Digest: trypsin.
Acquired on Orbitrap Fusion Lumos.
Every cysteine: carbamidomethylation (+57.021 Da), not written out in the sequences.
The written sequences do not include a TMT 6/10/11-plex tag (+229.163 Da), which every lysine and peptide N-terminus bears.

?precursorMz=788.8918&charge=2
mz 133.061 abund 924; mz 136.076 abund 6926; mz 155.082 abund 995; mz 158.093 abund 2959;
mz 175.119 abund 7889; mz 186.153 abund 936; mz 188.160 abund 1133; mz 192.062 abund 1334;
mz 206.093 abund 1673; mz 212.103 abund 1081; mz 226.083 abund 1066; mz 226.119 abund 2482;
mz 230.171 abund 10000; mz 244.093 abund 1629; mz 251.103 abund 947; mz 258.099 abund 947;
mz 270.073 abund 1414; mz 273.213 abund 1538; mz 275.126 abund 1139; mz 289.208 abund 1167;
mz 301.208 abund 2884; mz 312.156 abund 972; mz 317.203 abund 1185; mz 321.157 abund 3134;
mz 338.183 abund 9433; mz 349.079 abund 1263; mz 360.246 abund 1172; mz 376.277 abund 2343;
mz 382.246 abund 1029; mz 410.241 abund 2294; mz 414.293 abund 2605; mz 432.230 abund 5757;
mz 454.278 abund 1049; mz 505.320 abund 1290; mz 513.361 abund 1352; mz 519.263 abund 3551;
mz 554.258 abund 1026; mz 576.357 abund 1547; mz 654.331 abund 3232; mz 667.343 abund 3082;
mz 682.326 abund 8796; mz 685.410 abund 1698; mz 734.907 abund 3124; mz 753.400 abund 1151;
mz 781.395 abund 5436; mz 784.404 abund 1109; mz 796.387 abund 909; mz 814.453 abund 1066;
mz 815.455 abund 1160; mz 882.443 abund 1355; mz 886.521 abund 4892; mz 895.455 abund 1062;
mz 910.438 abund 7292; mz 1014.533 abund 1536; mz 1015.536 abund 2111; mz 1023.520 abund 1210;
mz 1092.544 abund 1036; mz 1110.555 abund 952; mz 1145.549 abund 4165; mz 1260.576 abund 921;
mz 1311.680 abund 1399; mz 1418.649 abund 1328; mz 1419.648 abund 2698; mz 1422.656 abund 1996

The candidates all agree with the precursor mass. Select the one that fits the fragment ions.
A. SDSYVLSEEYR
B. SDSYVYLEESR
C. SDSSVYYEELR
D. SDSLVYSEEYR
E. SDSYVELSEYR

Choice E, SDSYVELSEYR.

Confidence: confident
Explained peaks:
136.08: Y immonium
158.09: y1-17
175.12: y1
230.17: tag ion
251.10: internal-SY
289.21: a1
317.20: b1
321.16: y2-17
338.18: y2
432.23: b2
519.26: b3
554.26: y4
654.33: a4
667.34: y5
682.33: b4
753.40: a5
781.40: b5
796.39: y6
882.44: a6
895.46: y7
910.44: b6
1023.52: b7
1092.54: b8-18
1110.56: b8
1145.55: y9
1260.58: y10